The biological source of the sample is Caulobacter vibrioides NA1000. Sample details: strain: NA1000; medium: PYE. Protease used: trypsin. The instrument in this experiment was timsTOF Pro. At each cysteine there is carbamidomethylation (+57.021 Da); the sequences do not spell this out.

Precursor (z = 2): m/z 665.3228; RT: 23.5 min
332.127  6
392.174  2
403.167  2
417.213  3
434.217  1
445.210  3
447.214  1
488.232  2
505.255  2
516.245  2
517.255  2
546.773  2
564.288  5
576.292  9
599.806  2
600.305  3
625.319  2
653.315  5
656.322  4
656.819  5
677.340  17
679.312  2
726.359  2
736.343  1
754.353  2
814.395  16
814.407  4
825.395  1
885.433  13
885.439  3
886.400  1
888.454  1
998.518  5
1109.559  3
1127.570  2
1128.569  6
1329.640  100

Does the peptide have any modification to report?
No reportable modification.

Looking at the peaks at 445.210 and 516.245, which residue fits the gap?
Difference 71.035, in line with alanine (A) (residue mass 71.037).

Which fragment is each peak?
ion	m/z
y3 +GCR	392.174
y4 +L	505.255
y5 +A	576.292
y6 +T	677.340
y7 +H	814.395
y8 +A	885.433
y9 +L	998.518
y10 +E	1127.570
y10++	564.288
y11++ +A	599.806
b3 +MAE	332.127
b4 +L	445.210
b5 +A	516.245
b6 +H	653.315
b7 +T	754.353
b8 +A	825.395
y4-NH3	488.232
y8-H2O++	434.217
y10-H2O	1109.559
b7-H2O	736.343
a4	417.213
a7	726.359
precursor-H2O++	656.322
precursor-NH3++	656.819
precursor	1329.640
y11++ iso1	600.305

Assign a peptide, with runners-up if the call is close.
MAELAHTALGCR, very high, 99%